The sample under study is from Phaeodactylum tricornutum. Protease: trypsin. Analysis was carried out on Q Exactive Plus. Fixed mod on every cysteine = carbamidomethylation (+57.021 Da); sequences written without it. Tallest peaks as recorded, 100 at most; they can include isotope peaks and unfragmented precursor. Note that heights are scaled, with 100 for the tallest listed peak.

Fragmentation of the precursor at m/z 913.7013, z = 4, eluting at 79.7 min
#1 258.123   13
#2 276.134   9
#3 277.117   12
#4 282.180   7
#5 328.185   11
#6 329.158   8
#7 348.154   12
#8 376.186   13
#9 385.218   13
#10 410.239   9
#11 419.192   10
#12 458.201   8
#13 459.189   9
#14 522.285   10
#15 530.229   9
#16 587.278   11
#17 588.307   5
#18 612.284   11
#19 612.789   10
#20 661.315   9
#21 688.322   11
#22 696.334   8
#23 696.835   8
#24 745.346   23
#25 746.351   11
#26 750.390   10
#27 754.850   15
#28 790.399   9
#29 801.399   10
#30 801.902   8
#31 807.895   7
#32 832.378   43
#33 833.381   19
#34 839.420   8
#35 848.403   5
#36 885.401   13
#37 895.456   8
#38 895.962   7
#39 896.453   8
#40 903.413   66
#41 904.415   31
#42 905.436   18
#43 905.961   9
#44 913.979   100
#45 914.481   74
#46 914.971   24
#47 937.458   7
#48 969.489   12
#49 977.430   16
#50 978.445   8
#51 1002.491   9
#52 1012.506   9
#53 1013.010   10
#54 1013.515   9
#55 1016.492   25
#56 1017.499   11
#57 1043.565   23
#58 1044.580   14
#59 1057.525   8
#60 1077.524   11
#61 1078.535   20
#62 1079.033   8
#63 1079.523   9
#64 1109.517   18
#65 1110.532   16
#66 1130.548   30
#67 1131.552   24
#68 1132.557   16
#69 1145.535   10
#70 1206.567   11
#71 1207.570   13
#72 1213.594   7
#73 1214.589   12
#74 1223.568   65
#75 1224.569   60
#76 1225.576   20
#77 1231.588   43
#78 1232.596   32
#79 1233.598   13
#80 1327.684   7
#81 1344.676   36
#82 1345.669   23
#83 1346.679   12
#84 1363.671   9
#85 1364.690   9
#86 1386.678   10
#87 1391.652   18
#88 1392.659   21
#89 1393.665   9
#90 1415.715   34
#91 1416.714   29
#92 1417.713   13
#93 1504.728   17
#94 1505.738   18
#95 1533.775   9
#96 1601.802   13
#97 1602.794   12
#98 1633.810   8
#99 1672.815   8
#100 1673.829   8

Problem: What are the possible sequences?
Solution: FVEFLSRDDNPALQFEAAWALTNIASGTSDHTK - 0.99

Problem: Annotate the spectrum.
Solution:
int AW 258.12
int QF 276.13
int EF 277.12
int PAL 282.18
int AAW 329.16
int FEA 348.15
b3 376.19
y3 385.22
int PALQ 410.24
int FEAA 419.19
int EAAW 458.20
y5 587.28
b10++ 612.28
b10++ isotope 612.79
y6 688.32
b12++ 696.33
b12++ isotope 696.84
y7 745.35
y7 isotope 746.35
y15++ 801.40
y15++ isotope 801.90
b14-H2O++ 807.90
y8 832.38
y8 isotope 833.38
y9-H2O 885.40
y9 903.41
y9 isotope 904.42
y10 1016.49
y10 isotope 1017.50
b9 1109.52
y11 1130.55
y11 isotope 1131.55
y11 2nd isotope 1132.56
b20-H2O++ 1145.54
y12-H2O 1213.59
b10 1223.57
b10 isotope 1224.57
b10 2nd isotope 1225.58
y12 1231.59
y12 isotope 1232.60
y12 2nd isotope 1233.60
y13 1344.68
y13 isotope 1345.67
y13 2nd isotope 1346.68
b12 1391.65
b12 isotope 1392.66
b12 2nd isotope 1393.67
y14 1415.72
y14 isotope 1416.71
y14 2nd isotope 1417.71
b13 1504.73
b13 isotope 1505.74
y15 1601.80
y15 isotope 1602.79
y16 1672.82
y16 isotope 1673.83

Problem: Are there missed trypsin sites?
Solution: The count is 1, after R7.

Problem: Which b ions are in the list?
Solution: b3, b9, b10, b12 and b13.

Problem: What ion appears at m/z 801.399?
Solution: m/z 801.399 is labelled y15++, which refers to the last 15 residues (WALTNIASGTSDHTK), charge 2+.

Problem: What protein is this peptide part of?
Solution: Importin subunit alpha (PHATRDRAFT_29174, B7G5I4), residues 134 to 166.